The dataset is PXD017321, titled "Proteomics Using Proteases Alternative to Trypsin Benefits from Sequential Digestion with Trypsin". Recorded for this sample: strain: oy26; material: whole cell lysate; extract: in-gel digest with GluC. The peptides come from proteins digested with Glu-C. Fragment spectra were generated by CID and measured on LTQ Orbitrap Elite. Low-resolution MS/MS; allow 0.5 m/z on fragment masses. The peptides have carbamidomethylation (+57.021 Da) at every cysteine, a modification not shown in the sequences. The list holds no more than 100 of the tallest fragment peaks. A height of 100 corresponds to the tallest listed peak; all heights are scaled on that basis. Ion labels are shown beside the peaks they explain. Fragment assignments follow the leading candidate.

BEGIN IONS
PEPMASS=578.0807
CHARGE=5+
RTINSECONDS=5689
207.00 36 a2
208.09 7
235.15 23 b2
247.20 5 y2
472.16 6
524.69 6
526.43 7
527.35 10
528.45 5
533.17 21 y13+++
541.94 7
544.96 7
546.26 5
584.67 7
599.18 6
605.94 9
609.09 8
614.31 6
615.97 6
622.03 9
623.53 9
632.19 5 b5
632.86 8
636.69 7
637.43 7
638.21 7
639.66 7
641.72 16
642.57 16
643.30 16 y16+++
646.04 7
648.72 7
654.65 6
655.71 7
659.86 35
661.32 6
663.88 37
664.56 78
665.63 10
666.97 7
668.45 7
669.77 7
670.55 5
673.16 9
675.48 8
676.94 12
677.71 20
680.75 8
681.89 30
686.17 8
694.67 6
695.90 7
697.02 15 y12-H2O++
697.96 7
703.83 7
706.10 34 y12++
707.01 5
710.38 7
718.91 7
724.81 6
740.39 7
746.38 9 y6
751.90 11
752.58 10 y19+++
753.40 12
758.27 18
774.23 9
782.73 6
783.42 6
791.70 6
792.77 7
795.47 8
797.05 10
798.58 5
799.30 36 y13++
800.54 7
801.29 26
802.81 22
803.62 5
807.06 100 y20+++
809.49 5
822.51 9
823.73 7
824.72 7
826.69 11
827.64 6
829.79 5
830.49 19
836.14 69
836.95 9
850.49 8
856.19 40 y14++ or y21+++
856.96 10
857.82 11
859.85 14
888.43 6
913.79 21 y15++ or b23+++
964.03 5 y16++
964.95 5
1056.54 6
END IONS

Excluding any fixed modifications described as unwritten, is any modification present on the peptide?
Modifications to report: none.

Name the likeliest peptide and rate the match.
YASFYKSLTNDWEDHLAVKHFSVE
Match probability: 0.99